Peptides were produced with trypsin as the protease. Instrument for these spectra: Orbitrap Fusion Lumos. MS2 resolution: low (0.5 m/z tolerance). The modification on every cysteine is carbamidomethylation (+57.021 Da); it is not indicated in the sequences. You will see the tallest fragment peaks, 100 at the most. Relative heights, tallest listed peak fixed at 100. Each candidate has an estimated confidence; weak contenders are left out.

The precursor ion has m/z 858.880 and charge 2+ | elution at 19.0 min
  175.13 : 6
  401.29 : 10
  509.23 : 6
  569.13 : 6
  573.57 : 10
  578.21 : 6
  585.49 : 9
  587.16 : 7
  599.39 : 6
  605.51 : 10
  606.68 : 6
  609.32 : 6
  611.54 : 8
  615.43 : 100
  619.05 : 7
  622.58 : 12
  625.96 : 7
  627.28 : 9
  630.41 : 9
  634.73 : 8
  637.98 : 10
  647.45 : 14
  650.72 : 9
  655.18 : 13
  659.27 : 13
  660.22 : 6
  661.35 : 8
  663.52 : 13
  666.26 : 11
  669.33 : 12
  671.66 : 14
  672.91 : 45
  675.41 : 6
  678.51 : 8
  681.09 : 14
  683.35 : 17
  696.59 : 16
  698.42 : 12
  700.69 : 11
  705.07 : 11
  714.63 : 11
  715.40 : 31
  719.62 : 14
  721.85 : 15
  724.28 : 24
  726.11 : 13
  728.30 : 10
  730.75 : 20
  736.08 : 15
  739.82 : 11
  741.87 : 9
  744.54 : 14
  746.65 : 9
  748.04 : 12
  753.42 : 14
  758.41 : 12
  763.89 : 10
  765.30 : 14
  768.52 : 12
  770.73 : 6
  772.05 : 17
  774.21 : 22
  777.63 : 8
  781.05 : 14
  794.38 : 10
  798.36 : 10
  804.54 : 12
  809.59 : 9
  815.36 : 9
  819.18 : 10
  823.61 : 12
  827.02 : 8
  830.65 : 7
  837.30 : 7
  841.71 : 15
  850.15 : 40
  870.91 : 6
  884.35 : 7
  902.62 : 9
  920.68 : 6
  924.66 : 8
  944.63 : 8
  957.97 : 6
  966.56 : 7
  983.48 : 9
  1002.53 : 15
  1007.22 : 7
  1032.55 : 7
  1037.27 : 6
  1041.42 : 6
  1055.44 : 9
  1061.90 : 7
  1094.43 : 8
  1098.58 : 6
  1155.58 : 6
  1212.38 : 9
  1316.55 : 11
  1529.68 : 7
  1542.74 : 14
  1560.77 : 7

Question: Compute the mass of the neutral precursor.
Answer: 1715.745 Da = 2 × (m/z − 1.00728).

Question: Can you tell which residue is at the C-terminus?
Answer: R = arginine.

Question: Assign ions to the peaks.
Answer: y1 = 175.13 | y3 = 401.29 | y5-NH3 = 611.54 | y13(2+) = 615.43 | b8 = 659.27 | b8+i = 660.22 | y14(2+) = 672.91 | b9-H2O or y6-NH3 = 698.42 | y6 = 715.40 | b17(2+) = 772.05 | y16(2+) = 774.21 | y17(2+) = 823.61 | y7 = 830.65 | prec-H2O(2+) = 850.15 | y8 = 944.63 | y9-H2O = 983.48 | b12 = 1002.53 | y10-NH3 = 1041.42 | y11-NH3 = 1098.58 | y12-NH3 = 1155.58 | b15 = 1316.55 | y16-NH3 = 1529.68 | b17 = 1542.74

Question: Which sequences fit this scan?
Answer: AVSDDGGGGGNDSARPER (99%)

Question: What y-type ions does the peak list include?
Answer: y1, y3, y6, y7, y8, y13, y14, y16 and y17.

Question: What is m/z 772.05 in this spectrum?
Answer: The peak at m/z 772.05 is the ion b17(2+), which here means the first 17 residues (AVSDDGGGGGNDSARPE), charge 2+.

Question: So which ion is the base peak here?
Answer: The peak at m/z 615.43 comes from y13(2+), that is, the last 13 residues (GGGGGNDSARPER), charge 2+.